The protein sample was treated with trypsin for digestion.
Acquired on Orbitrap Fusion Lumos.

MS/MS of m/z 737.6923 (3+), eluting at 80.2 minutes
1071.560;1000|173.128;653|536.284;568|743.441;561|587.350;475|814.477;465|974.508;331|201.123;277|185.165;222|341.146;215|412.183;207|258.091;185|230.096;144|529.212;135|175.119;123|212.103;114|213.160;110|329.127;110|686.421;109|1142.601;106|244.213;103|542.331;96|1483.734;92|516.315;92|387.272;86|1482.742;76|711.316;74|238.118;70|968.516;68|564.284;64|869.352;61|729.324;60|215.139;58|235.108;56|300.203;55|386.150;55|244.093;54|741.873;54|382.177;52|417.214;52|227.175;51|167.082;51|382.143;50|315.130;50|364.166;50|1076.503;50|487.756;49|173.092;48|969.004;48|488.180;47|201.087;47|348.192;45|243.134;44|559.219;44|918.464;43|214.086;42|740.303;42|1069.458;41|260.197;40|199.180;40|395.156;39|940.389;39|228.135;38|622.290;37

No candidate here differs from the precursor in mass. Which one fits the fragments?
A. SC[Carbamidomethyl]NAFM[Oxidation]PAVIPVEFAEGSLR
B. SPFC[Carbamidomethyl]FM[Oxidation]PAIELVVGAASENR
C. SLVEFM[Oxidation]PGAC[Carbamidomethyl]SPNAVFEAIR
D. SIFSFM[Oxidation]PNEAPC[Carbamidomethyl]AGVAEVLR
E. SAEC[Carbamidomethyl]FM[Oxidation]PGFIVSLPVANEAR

D, that is, SIFSFM[Oxidation]PNEAPC[Carbamidomethyl]AGVAEVLR.

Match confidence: very strong
Peaks accounted for: [(1071.56, "y10"), (173.13, "a2"), (536.28, "y10(2+)"), (743.44, "y7"), (587.35, "y5"), (814.48, "y8"), (974.51, "y9"), (201.12, "b2"), (185.17, "int. VL-CO"), (341.15, "int. PNE"), (412.18, "int. PNEA"), (258.09, "int. PC[Carbamidomethyl]"), (230.10, "int. PC[Carbamidomethyl]-CO"), (529.21, "int. FSFM[Oxidation]"), (175.12, "y1"), (212.10, "int. PN"), (213.16, "int. VL"), (329.13, "int. APC[Carbamidomethyl]"), (686.42, "y6"), (1142.60, "y11"), (1483.73, "y14 M+1"), (516.32, "y4"), (387.27, "y3"), (1482.74, "y14"), (711.32, "b6-H2O"), (564.28, "b5-H2O"), (729.32, "b6"), (235.11, "int. FS"), (386.15, "int. PC[Carbamidomethyl]AG"), (244.09, "int. NE"), (741.87, "y14(2+)"), (382.18, "int. FSF"), (417.21, "b4-H2O"), (382.14, "int. SFM[Oxidation]"), (315.13, "int. NEA"), (364.17, "int. FSF-H2O"), (1076.50, "b10-CH4SO"), (487.76, "y9(2+)"), (173.09, "int. EA-CO"), (488.18, "int. M[Oxidation]PNE"), (201.09, "int. EA"), (348.19, "b3"), (1069.46, "b9"), (228.14, "int. AGV")]